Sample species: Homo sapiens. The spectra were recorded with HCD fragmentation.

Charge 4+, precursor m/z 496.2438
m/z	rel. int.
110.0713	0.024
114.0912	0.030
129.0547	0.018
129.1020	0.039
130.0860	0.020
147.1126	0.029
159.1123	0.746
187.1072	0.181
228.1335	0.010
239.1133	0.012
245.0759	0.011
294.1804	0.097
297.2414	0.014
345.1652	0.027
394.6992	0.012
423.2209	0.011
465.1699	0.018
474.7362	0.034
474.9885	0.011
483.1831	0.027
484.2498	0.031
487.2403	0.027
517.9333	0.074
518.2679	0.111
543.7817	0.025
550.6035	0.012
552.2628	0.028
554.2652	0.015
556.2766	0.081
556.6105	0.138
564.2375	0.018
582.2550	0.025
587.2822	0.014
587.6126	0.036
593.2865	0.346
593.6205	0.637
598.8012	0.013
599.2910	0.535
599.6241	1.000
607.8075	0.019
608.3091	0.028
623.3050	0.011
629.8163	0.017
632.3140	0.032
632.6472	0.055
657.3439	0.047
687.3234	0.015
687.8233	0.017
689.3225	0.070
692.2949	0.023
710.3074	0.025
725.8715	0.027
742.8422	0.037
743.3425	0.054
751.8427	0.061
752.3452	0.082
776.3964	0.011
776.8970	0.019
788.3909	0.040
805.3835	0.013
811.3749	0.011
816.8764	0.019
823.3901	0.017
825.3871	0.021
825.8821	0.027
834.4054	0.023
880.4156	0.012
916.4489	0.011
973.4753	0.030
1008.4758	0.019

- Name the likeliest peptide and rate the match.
  SVEDTHVQIGQVHEEFK (prob. 0.99)

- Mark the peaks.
  110.0713 immonium H
129.1020 y1-18
130.0860 y1-17
147.1126 y1
159.1123 a2
187.1072 b2
228.1335 internal VQ
239.1133 internal TH
245.0759 internal ED
294.1804 y2
345.1652 y5(2+)
394.6992 y6(2+)
423.2209 y3
483.1831 internal EDTH
484.2498 y12(3+)
487.2403 y8(2+)
517.9333 y13(3+)
518.2679 y13(3+) iso1
543.7817 y9(2+)
552.2628 y4
556.2766 y14(3+)
556.6105 y14(3+) iso1
598.8012 y10-18(2+)
599.2910 y15(3+)
599.6241 y15(3+) iso1
607.8075 y10(2+)
608.3091 y10(2+) iso1
632.3140 y16(3+)
632.6472 y16(3+) iso1
657.3439 y11(2+)
689.3225 y5
725.8715 y12(2+)
776.3964 y13(2+)
776.8970 y13(2+) iso1
788.3909 y6
916.4489 y7
973.4753 y8

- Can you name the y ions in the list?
  y1, y2, y3, y4, y5, y6, y7, y8, y9, y10, y11, y12, y13, y14, y15 and y16.

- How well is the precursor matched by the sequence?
  Theory gives m/z 496.2458; the error is then -4.0 ppm.

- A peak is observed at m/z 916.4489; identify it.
  The ion observed at m/z 916.4489 is y7. It represents the last 7 residues (QVHEEFK), charge 1+.